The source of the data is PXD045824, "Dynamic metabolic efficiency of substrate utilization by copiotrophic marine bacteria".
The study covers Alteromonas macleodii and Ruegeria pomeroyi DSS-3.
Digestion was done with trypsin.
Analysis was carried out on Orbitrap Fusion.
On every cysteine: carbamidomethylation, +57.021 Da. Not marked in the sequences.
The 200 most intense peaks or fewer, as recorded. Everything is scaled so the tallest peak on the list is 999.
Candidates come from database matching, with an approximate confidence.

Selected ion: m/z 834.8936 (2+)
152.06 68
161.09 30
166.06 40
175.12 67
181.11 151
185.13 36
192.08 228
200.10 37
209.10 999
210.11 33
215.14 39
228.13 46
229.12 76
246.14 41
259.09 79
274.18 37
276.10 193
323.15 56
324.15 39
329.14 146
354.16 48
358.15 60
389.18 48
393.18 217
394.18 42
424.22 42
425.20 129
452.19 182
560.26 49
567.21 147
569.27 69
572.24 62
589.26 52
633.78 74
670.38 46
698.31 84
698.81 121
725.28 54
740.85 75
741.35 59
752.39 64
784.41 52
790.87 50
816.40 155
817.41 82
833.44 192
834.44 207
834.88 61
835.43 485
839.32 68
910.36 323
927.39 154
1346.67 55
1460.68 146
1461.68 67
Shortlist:
1) AHNEDGTGGAKVEEIAA 0.99
Mods: none; Precursor mass error: -1.5 ppm; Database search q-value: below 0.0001; Taxon: Ruegeria pomeroyi; Observed mass: 1667.773 Da
What each peak is: {"161.09": "y2", "181.11": "a2", "185.13": "IA internal", "209.10": "b2", "210.11": "b2 13C", "229.12": "VE internal", "259.09": "EE internal", "323.15": "b3", "452.19": "b4", "560.26": "b12-H2O++", "567.21": "b5", "569.27": "b12++", "633.78": "b13++", "698.31": "b14++", "698.81": "b14++ 13C", "725.28": "b7", "790.87": "y16-NH3++", "839.32": "b9", "910.36": "b10", "1346.67": "y14", "1460.68": "y15", "1461.68": "y15 13C"}